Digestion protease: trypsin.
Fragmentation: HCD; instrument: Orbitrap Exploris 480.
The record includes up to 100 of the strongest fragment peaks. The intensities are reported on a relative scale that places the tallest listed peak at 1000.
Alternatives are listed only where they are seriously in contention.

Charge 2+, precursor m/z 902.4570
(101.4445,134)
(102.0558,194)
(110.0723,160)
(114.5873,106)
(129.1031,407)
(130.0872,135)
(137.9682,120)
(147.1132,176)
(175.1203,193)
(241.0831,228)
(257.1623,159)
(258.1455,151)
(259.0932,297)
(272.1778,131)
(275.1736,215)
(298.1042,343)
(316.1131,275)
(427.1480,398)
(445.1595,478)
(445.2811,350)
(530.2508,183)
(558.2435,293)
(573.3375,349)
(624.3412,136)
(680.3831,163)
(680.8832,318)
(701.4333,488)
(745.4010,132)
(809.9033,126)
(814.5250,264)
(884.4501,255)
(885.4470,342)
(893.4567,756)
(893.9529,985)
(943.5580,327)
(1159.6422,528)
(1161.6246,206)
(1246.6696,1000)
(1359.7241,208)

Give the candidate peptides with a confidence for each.
EGEELSSEEIKQGLQK
Reliability: 0.98
Runners-up: none in contention

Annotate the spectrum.
147.1132 is y1, 275.1736 is y2, 445.2811 is y4, 573.3375 is y5, 701.4333 is y6, 814.5250 is y7, 943.5580 is y8, 1159.6422 is y10, 1246.6696 is y11, 680.3831 is y12^2+, 316.1131 is b3, 445.1595 is b4, 558.2435 is b5, 129.1031 is y1-H2O, 130.0872 is y1-NH3, 257.1623 is y2-H2O, 258.1455 is y2-NH3, 298.1042 is b3-H2O, 427.1480 is b4-H2O, 102.0558 is a1, 530.2508 is a5, 893.4567 is p-H2O^2+, 893.9529 is p-NH3^2+, 241.0831 is internal EE-H2O, 259.0932 is internal EE

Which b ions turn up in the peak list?
b3, b4 and b5.

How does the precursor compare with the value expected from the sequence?
The calculated m/z comes out at 902.4522, for an error of +5.4 ppm.

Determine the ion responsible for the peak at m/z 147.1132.
Identity of m/z 147.1132: y1 - the last residue (K), charge 1+.

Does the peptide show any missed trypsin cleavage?
1 altogether: after K11.